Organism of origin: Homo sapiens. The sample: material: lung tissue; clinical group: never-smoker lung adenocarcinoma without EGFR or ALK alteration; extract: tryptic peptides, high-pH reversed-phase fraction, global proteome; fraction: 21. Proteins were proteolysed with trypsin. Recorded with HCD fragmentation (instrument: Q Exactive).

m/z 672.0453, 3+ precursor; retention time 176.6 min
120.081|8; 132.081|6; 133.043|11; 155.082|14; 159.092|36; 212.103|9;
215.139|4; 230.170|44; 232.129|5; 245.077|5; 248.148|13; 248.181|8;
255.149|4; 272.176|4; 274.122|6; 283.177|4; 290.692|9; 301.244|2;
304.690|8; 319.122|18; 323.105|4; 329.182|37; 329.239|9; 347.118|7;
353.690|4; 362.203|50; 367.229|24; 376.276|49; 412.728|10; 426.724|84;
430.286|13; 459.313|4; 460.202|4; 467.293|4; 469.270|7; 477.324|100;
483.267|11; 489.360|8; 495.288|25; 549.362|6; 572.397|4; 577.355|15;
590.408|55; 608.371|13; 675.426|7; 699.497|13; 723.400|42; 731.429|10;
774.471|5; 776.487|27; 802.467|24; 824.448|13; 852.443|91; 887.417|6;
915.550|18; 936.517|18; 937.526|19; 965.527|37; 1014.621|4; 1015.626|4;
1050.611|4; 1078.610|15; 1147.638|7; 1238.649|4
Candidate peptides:
1) [TMT6plex]-HQLDEIIC[Carbamidomethyl]WLTK[TMT6plex] 99%
Calculated monoisotopic mass: 2013.1123 Da | Share of listed intensity explained: 75% | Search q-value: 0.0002 | Protein's organism: Homo sapiens | Neutral mass: 2013.114 Da | Stretches of unproven order: none
Peak assignments:
C(cam) immonium 133.043
W immonium 159.092
LT internal 215.139
whole tag 230.170
DE internal 245.077
b2(2+) 248.148
IC[Carbamidomethyl] internal 274.122
b3(2+) 304.690
C[Carbamidomethyl]W-28 internal 319.122
C[Carbamidomethyl]W internal 347.118
b4-17(2+) 353.690
b4(2+) 362.203
b1 367.229
y1 376.276
b5(2+) 426.724
y2-18 459.313
IC[Carbamidomethyl]W internal 460.202
a2 467.293
y2 477.324
b6(2+) 483.267
b2 495.288
y3-18 572.397
y3 590.408
b3 608.371
b4 723.400
y4 776.487
y11(2+) 824.448
b5 852.443
y5 936.517
a6 937.526
b6 965.527
a7 1050.611
b7 1078.610
b8 1238.649